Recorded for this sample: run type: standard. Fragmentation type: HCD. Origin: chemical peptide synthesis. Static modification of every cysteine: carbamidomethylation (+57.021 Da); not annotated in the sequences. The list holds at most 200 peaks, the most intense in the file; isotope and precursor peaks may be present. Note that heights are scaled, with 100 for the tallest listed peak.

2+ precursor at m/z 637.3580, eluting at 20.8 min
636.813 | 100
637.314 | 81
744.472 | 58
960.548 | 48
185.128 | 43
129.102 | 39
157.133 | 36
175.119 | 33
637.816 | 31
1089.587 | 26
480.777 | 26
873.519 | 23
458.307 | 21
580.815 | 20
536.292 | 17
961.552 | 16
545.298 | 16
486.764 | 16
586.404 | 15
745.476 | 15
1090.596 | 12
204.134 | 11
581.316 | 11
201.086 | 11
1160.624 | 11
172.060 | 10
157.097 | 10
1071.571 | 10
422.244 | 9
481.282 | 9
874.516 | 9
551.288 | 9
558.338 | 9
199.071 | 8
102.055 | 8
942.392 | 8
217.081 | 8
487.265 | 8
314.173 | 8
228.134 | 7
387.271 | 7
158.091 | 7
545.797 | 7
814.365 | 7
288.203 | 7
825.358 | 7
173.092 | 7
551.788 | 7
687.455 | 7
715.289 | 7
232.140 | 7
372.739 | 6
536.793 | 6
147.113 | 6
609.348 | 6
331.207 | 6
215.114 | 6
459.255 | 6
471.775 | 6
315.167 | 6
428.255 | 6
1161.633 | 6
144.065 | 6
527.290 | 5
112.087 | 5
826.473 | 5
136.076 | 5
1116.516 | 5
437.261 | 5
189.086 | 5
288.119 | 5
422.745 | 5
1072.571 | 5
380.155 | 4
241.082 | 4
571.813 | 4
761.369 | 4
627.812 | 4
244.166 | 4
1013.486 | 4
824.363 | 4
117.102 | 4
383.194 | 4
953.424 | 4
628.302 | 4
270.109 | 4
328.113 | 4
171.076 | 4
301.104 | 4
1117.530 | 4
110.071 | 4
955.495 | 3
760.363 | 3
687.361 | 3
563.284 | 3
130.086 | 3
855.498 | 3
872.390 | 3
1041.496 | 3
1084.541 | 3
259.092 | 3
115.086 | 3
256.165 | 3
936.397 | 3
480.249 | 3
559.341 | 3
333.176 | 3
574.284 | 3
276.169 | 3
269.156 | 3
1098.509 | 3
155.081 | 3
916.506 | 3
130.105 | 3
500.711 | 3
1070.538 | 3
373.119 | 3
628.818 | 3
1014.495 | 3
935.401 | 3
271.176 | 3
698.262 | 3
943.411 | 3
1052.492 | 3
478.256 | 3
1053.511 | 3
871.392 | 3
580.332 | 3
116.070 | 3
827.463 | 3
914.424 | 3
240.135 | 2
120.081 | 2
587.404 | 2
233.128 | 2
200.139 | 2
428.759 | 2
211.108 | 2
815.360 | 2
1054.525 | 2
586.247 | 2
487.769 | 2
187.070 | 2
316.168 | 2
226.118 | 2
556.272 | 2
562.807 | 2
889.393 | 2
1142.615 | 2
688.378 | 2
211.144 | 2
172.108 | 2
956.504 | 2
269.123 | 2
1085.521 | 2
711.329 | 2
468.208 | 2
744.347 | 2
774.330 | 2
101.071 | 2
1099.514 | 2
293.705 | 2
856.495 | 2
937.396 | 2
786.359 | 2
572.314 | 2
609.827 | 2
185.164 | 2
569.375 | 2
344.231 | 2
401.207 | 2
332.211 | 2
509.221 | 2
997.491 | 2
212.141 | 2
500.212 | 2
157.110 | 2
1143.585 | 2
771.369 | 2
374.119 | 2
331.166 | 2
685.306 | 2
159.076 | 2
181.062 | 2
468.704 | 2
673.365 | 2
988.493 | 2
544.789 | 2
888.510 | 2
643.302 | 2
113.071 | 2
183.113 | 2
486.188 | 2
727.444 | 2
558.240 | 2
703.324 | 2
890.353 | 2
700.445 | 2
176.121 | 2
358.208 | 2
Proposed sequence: LAESEGTKAVLR
Confidence: near certain
PTMs: none; Precursor mass error: -1.8 ppm; Cleavages seen: 11 of 11; Neutral mass: 1272.701 Da
Annotated peaks: 102.055: imm. E, 112.087: imm. R-NH3, 157.133: a2, 158.091: y1-NH3, 159.076: int(GT), 173.092: int(AE-CO), 175.119: y1, 176.121: y1 M+1, 185.128: b2, 187.070: int(EG), 189.086: int(ES-CO), 199.071: int(ES-H2O), 200.139: int(KA), 201.086: int(AE), 217.081: int(ES), 270.109: int(AES-H2O), 271.176: y2-NH3, 288.119: int(AES), 288.203: y2, 314.173: b3, 344.231: y6(2+), 358.208: int(GTKA), 372.739: y7(2+), 383.194: b4-H2O, 387.271: y3, 401.207: b4, 428.255: y8-H2O(2+), 428.759: y8-H2O(2+) M+1, 437.261: y8(2+), 458.307: y4, 471.775: y9-H2O(2+), 480.777: y9(2+), 481.282: y9(2+) M+1, 536.292: y10-H2O(2+), 536.793: y10-H2O(2+) M+1, 545.298: y10(2+), 545.797: y10(2+) M+1, 569.375: y5-NH3, 571.813: y11-H2O(2+), 572.314: y11-H2O(2+) M+1, 580.815: y11(2+), 581.316: y11(2+) M+1, 586.404: y5, 587.404: y5 M+1, 687.455: y6, 727.444: y7-NH3, 744.472: y7, 745.476: y7 M+1, 855.498: y8-H2O, 856.495: y8-H2O M+1, 873.519: y8, 874.516: y8 M+1, 960.548: y9, 961.552: y9 M+1, 1071.571: y10-H2O, 1072.571: y10-H2O M+1, 1089.587: y10, 1090.596: y10 M+1, 1142.615: y11-H2O, 1160.624: y11, 1161.633: y11 M+1